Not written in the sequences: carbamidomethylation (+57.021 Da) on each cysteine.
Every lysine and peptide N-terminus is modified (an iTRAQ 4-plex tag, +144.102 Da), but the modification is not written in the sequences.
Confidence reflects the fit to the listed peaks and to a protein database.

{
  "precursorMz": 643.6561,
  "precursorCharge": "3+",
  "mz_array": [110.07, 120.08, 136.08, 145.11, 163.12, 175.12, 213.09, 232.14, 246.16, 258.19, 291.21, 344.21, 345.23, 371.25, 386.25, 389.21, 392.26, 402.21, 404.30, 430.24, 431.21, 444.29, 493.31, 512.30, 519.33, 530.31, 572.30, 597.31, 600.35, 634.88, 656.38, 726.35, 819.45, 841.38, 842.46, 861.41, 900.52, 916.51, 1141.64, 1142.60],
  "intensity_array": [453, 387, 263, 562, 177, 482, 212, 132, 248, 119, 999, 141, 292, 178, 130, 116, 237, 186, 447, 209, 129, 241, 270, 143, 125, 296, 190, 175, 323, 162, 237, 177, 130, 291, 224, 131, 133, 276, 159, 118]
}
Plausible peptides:
1) SPTIGFNNLDEAHVDR (confident, 99%)
Elemental formula: C80[13C]3H129N24[15N]O28
Calculated monoisotopic mass: 1927.9510 Da
Share of listed intensity explained: 33%
Bond coverage: 8 of 15
Protein match: Ras GTPase-activating-like protein IQGAP2 (Iqgap2, Q3UQ44)
Residues: 396-411
Assignments:
| m/z | ion |
|---|---|
| 175.12 | y1 |
| 389.21 | y3 |
| 597.31 | y5 |
| 726.35 | y6 |
| 841.38 | y7 |
| 232.14 | b1 |
| 430.24 | b3 |
| 600.35 | b5 |
| 110.07 | Imm-H |
| 120.08 | Imm-F |
| 145.11 | whole tag |

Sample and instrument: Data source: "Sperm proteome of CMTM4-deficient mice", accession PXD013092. Biological source: Mus musculus. Recorded for this sample: material: sperm; itraq mix: Cmtm4 knockout and wild type. Digested with trypsin. The experiment used Q Exactive as its mass spectrometer.